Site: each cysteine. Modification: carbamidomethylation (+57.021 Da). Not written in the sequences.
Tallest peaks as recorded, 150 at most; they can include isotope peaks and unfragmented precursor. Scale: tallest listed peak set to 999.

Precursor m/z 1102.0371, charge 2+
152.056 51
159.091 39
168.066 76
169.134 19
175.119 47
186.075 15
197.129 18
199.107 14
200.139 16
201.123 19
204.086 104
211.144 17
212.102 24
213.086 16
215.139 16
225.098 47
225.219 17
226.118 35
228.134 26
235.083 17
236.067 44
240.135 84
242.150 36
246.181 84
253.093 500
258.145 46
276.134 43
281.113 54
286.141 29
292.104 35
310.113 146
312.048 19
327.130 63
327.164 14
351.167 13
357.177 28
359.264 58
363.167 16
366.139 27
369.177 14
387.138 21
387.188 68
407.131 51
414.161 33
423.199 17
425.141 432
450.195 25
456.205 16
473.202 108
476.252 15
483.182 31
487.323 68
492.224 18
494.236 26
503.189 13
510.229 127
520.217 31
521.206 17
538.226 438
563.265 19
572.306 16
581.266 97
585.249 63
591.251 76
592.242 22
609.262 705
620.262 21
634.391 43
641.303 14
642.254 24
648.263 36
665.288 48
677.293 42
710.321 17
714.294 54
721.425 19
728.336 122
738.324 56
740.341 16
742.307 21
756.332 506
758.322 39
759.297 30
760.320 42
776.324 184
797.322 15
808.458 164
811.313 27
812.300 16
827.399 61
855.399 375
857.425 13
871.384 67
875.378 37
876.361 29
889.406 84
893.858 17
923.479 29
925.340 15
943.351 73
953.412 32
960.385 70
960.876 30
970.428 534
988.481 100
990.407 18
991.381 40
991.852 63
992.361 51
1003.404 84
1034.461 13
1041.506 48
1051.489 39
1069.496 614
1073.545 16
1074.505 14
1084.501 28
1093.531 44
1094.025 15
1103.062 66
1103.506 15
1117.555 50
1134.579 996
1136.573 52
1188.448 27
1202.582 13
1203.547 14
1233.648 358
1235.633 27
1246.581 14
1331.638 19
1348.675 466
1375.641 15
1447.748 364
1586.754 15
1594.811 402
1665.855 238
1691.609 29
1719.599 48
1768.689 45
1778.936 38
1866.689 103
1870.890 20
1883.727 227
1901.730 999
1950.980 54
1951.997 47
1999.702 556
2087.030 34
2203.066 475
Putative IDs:
- DHGDLAFVDVPNDSSFQIVK 99%
PTMs: none | Chemical formula: C98H147N25O33 | Mass error: +0.2 ppm | Backbone bonds with an ion: 16 of 19 | Measured neutral mass: 2202.060 Da
Interpreted peaks:
1134.579	y10
609.262	b6
1069.496	b10
970.428	b9
756.332	b7
253.093	b2
2203.066	prec
1348.675	y12
538.226	b5
425.141	b4
1594.811	y14
855.399	b8
1447.748	y13
1233.648	y11
1665.855	y15
808.458	y7
310.113	b3
510.229	a5
728.336	a7
581.266	a6
246.181	y2
591.251	b6-18
487.323	y4
327.130	internal-PND
827.399	a8
359.264	y3
738.324	b7-18
1950.980	y18
407.131	b4-18
1117.555	y10-17
1041.506	a10
225.098	a2
1951.997	y18 isotope
1093.531	prec-17(2+)
634.391	y5
276.134	internal-FQ
1051.489	b10-18
1778.936	y16
242.150	internal-QI
648.263	internal-PNDSSF
292.104	b3-18
414.161	internal-PNDS
520.217	b5-18
286.141	internal-GDL
923.479	y8
357.177	internal-GDLA
450.195	internal-SSFQ
212.102	internal-PN
1331.638	y12-17
721.425	y6
169.134	internal-VP-28
197.129	internal-VP
235.083	b2-18
423.199	internal-HGDL
363.167	internal-SFQ
476.252	internal-SFQI
1094.025	prec-17(2+) isotope

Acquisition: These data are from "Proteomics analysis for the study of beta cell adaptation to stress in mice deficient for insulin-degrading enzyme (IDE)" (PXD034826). The sample is from Mus musculus. Recorded for this sample: strain: NOD; material: pancreatic islets. The digestion used trypsin. Data were collected on timsTOF. These are deconvoluted peaks, so an ion of higher charge, the precursor included, can appear at its 1+ m/z.